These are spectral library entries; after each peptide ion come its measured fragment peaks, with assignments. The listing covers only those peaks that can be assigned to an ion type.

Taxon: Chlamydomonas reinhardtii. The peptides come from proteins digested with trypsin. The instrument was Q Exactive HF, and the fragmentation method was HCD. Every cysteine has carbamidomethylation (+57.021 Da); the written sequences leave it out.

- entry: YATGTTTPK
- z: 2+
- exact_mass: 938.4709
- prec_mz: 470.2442
       idx    Ion m/z     height annotation
===========================================
         1    129.102      0.047     y1-H2O
         2    136.076      1.000 immonium Y
         3    147.113      0.048         y1
         4    173.092      0.018 internal-AT
         5    207.113      0.510         a2
         6    226.155      0.047     y2-H2O
         7    235.108      0.171         b2
         8    244.166      0.344         y2
         9    344.185      0.027   y7-H2O++
        10    345.214      0.049         y3
        11    379.706      0.039   y8-H2O++
        12    547.307      0.029         y5
        13    604.330      0.094         y6
        14    687.364      0.020     y7-H2O
        15    705.377      0.199         y7
        16    758.397      0.038     y8-H2O
        17    776.415      0.090         y8
$$$$
Confidence: almost certain

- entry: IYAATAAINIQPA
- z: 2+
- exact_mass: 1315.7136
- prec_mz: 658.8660
       idx    Ion m/z     height annotation
===========================================
         1    101.071      0.059 immonium Q
         2    136.076      0.314 immonium Y
         3    187.108      1.000         y2
         4    226.118      0.030 internal-AAT-H2O
         5    244.130      0.037 internal-AAT
         6    249.160      0.107         a2
         7    277.154      0.075         b2
         8    297.156      0.063     y3-H2O
         9    299.172      0.033 internal-AIN
        10    315.167      0.054         y3
        11    341.218      0.026 internal-INI
        12    348.192      0.054         b3
        13    356.191      0.028 internal-NIQ
        14    428.252      0.027         y4
        15    573.302      0.044     b6-H2O
        16    591.312      0.034         b6
        17    644.339      0.059     b7-H2O
        18    662.349      0.071         b7
$$$$
Confidence: almost certain